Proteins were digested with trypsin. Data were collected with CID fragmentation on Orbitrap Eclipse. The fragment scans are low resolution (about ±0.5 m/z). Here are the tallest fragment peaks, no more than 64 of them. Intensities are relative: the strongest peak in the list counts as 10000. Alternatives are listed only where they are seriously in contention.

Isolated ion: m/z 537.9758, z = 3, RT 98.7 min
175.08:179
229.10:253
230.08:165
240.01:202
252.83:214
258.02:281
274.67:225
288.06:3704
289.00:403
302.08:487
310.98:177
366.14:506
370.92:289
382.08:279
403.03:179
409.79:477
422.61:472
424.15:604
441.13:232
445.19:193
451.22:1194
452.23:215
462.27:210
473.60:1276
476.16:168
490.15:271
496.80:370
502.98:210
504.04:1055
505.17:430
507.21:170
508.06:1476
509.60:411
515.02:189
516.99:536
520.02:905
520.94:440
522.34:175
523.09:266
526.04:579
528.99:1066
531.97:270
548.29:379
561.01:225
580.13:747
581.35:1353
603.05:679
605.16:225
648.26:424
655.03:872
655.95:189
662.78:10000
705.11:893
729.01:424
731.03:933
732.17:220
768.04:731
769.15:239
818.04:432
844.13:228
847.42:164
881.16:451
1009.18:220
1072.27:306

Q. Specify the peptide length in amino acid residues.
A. 11 residues in total.

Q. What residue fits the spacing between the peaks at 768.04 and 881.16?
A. The step is 113.12; leucine or isoleucine (L/I) has residue mass 113.08 and matches it.

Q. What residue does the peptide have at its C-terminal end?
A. R, that is, arginine.

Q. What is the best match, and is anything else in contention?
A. (+304.21)-QAVQILDHDIR - almost certain

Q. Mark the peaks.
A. 288.06 y2, 422.61 b5²⁺, 441.13 y7²⁺, 504.04 b2, 581.35 y10-H2O²⁺ or y10-NH3²⁺, 603.05 b3, 605.16 b8²⁺, 655.03 y5, 655.95 y5+i, 662.78 b9²⁺, 731.03 b4, 732.17 b4+i, 768.04 y6, 769.15 y6+i, 881.16 y7, 1009.18 y8, 1072.27 b7

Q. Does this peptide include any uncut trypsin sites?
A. Zero missed sites.

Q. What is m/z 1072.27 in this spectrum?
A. For m/z 1072.27, the assignment is b7: the first 7 residues (QAVQILD), charge 1+.

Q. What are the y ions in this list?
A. y2, y5, y6, y7 and y8.